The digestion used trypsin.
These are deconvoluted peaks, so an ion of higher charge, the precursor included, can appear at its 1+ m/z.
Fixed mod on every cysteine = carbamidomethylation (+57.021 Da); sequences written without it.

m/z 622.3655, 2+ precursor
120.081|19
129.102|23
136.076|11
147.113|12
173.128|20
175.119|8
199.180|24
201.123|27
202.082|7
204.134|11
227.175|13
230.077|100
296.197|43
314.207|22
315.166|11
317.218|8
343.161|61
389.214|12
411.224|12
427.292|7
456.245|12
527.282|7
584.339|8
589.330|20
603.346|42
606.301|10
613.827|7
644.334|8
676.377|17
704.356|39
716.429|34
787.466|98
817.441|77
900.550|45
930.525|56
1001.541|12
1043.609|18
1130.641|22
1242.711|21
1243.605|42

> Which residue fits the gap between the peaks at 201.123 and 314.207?
Spacing 113.084 -> leucine or isoleucine (L/I), residue mass 113.084.

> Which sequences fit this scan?
ISIIIDSLNQK, probability 99%

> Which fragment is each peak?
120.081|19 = n/a
129.102|23 = y1-H2O
136.076|11 = n/a
147.113|12 = y1
173.128|20 = a2
175.119|8 = n/a
199.180|24 = n/a
201.123|27 = b2
202.082|7 = n/a
204.134|11 = n/a
227.175|13 = n/a
230.077|100 = n/a
296.197|43 = b3-H2O
314.207|22 = b3
315.166|11 = internal SLN
317.218|8 = n/a
343.161|61 = n/a
389.214|12 = y3
411.224|12 = n/a
427.292|7 = b4
456.245|12 = n/a
527.282|7 = n/a
584.339|8 = n/a
589.330|20 = y5
603.346|42 = n/a
606.301|10 = n/a
613.827|7 = n/a
644.334|8 = n/a
676.377|17 = n/a
704.356|39 = y6
716.429|34 = n/a
787.466|98 = n/a
817.441|77 = y7
900.550|45 = n/a
930.525|56 = y8
1001.541|12 = n/a
1043.609|18 = y9
1130.641|22 = y10
1242.711|21 = n/a
1243.605|42 = n/a

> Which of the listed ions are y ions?
y1, y3, y5, y6, y7, y8, y9 and y10.